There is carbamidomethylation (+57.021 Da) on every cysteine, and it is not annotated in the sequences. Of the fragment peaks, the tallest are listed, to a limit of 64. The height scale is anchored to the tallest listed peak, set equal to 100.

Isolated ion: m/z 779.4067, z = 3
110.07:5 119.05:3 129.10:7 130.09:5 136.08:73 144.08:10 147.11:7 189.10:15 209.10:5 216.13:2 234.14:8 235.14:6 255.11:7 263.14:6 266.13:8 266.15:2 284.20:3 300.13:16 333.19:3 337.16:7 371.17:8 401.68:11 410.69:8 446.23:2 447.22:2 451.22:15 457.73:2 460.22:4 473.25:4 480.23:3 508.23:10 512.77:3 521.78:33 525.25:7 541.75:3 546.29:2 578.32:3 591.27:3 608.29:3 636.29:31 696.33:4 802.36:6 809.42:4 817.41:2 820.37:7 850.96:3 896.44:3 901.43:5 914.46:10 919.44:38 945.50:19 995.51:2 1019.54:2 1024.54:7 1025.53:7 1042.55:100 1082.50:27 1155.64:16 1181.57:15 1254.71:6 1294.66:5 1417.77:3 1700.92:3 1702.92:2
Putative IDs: no confident match

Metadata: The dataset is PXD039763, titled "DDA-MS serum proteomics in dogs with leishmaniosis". Organism: Canis lupus familiaris. Sample conditions: material: serum; extract: SCX elution 100 mM NH4HCO3. Peptides were generated by digestion with trypsin. Recorded on Q Exactive.